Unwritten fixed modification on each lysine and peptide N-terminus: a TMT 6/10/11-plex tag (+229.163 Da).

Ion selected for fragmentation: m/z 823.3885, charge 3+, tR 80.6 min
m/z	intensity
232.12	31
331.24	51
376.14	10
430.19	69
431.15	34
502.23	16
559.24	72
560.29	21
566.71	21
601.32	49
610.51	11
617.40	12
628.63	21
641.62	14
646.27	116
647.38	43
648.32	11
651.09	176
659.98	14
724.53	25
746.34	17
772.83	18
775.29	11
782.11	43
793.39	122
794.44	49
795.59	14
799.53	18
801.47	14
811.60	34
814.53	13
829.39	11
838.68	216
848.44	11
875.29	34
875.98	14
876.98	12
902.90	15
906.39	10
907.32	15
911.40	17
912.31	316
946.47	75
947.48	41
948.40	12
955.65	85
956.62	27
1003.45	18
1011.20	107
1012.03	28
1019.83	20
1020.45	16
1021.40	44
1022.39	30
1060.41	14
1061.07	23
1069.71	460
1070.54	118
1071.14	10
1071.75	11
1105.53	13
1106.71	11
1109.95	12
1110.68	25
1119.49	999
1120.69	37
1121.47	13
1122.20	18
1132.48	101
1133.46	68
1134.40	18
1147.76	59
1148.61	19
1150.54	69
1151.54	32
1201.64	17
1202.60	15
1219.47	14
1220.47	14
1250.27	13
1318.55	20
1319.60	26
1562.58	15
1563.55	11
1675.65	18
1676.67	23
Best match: EEEEEAGESVEDIFSEVVGR
Confidence in the match: high, 99%
Calculated monoisotopic mass: 2467.1441 Da | Backbone bonds with an ion: 13 of 19 | Source protein: ATP-dependent RNA helicase DDX54 (DDX54, Q8TDD1) | Location: 636-655 | Taxon: Homo sapiens | Order taken from the database: E1-E5, G7-E8, S9-V10
Fragment matches: 232.12 -> y2; 430.19 -> y4; 559.24 -> y5; 646.27 -> y6; 793.39 -> y7; 1021.40 -> y9; 1150.54 -> y10; 875.29 -> b5; 946.47 -> b6; 1132.48 -> b8; 782.11 -> b12^2; 838.68 -> b13^2; 912.31 -> b14^2; 955.65 -> b15^2; 1069.71 -> b17^2; 1119.49 -> b18^2; 1147.76 -> b19^2; 1319.60 -> y12-NH3; 651.09 -> b10-H2O^2; 1011.20 -> b16-H2O^2; 560.29 -> y5 M+1; 647.38 -> y6 M+1; 794.44 -> y7 M+1; 947.48 -> b6 M+1; 1022.39 -> y9 M+1; 1133.46 -> b8 M+1; 1151.54 -> y10 M+1

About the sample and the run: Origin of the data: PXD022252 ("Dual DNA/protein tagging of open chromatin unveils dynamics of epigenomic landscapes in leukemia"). The biological source of the sample is Homo sapiens. The study introduces iDAPT, a combined transposase/peroxidase method that tags DNA and proteins at accessible chromatin, and uses iDAPT-MS to identify proteins bound to open chromatin. It was applied to human leukemia cell lines, including granulocytic differentiation of acute promyelocytic leukemia cells. Conditions are multiplexed by TMT labelling within each run. Experimental condition: material: nuclear lysate; extract: streptavidin enrichment of biotin-tagged chromatin proteins. The digest was prepared with trypsin. The spectra come from LTQ Orbitrap, and fragmentation was by CID. MS2 resolution: low (0.5 m/z tolerance).